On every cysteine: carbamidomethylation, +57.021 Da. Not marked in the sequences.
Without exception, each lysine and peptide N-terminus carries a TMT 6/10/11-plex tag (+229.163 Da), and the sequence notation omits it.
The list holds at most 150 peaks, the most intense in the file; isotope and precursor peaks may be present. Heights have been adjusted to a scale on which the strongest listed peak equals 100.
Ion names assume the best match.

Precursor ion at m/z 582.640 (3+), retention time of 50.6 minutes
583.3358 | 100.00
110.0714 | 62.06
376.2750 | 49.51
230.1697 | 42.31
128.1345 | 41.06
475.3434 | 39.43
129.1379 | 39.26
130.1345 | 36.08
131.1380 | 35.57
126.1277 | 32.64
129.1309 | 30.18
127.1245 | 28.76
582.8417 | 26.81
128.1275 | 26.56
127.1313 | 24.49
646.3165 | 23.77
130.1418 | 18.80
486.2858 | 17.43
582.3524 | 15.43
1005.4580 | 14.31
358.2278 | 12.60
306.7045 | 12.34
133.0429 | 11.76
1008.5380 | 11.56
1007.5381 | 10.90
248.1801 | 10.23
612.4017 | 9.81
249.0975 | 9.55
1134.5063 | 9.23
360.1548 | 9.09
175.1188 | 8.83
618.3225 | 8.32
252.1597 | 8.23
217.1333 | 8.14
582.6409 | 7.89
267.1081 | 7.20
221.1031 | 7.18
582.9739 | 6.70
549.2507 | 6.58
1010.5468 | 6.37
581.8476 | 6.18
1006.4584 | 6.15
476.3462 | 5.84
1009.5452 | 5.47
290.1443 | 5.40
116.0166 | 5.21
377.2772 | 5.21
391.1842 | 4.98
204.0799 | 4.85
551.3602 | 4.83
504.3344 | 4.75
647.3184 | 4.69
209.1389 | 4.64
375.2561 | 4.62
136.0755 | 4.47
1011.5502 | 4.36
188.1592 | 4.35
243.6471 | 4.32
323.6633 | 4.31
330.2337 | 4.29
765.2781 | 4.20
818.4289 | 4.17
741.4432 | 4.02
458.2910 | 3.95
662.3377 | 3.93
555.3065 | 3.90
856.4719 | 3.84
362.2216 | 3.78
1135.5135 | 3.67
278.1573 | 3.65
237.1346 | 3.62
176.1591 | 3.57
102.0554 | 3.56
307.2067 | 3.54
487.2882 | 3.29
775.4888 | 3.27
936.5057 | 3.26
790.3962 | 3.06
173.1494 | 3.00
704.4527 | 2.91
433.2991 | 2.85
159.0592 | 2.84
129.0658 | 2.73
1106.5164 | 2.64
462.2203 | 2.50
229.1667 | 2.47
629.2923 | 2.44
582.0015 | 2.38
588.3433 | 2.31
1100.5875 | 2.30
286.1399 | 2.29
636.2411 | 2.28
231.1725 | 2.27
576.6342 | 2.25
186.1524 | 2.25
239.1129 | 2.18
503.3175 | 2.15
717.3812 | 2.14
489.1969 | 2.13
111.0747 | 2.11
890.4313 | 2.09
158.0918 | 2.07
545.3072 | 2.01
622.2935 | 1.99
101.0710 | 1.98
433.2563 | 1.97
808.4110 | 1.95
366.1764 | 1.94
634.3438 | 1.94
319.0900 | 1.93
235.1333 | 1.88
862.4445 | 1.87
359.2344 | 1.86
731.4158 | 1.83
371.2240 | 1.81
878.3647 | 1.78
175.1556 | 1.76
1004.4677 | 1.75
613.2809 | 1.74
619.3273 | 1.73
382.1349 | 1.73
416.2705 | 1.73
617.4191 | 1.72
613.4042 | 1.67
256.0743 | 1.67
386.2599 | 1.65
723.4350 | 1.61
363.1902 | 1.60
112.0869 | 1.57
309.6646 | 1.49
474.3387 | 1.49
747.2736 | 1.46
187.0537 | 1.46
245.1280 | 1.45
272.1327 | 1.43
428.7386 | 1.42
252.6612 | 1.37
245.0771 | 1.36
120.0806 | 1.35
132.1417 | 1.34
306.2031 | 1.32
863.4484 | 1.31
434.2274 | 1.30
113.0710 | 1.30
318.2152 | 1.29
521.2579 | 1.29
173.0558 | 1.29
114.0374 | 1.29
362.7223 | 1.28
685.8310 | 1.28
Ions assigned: 101.0710 -> Q immonium; 102.0554 -> E immonium; 110.0714 -> H immonium; 111.0747 -> H immonium iso1; 120.0806 -> F immonium; 126.1277 -> reporter; 127.1245 -> reporter; 127.1313 -> reporter; 128.1275 -> reporter; 128.1345 -> reporter; 129.1309 -> reporter; 129.1379 -> reporter; 130.1345 -> reporter; 130.1418 -> reporter; 131.1380 -> reporter; 132.1417 -> reporter iso1; 133.0429 -> C(cam) immonium; 209.1389 -> internal-HV-CO; 217.1333 -> internal-PF-CO; 230.1697 -> whole tag; 231.1725 -> whole tag iso1; 237.1346 -> internal-HV; 239.1129 -> internal-EH-CO; 245.0771 -> internal-DE; 245.1280 -> internal-PF; 249.0975 -> internal-EH-H2O; 267.1081 -> internal-EH; 306.7045 -> y3++; 307.2067 -> y3++ iso1; 330.2337 -> a1+; 358.2278 -> b1+; 359.2344 -> b1+ iso1; 360.1548 -> internal-PFD; 362.2216 -> y4-H2O++; 362.7223 -> y4-H2O++ iso1; 366.1764 -> internal-EHV; 371.2240 -> y4++; 376.2750 -> y1+; 377.2772 -> y1+ iso1; 382.1349 -> internal-DEH; 428.7386 -> y5++; 458.2910 -> a2+; 475.3434 -> y2+; 476.3462 -> y2+ iso1; 486.2858 -> b2+; 487.2882 -> b2+ iso1; 489.1969 -> internal-PFDE; 576.6342 -> prec-H2O+++; 582.6409 -> prec+++; 582.9739 -> prec+++ iso1; 612.4017 -> y3+; 613.4042 -> y3+ iso1; 618.3225 -> a3+; 619.3273 -> a3+ iso1; 629.2923 -> b3-NH3+; 646.3165 -> b3+; 647.3184 -> b3+ iso1; 723.4350 -> y4-H2O+; 741.4432 -> y4+; 856.4719 -> y5+; 862.4445 -> a5+; 863.4484 -> a5+ iso1; 890.4313 -> b5+; 1005.4580 -> b6+; 1006.4584 -> b6+ iso1; 1100.5875 -> y7+; 1106.5164 -> a7+; 1134.5063 -> b7+; 1135.5135 -> b7+ iso1
What it could be:
#1 QQCPFDEHVK | almost certain
Modified residues: only the fixed ones | Chemical formula: C71[13C]8H122N18[15N]2O22S | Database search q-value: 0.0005 | Protein: Albumin (ALB, P02769) | Taxon: Bos taurus | Precursor neutral mass: 1744.898 Da | Stretches of unproven order: P4-F5

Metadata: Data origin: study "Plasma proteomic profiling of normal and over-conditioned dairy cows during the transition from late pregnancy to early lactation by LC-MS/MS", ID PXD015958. Organism of origin: Bos taurus. The sample: strain: Holstein; material: blood plasma. Protein cleavage by trypsin. Tandem mass spectra were obtained on Q Exactive Plus.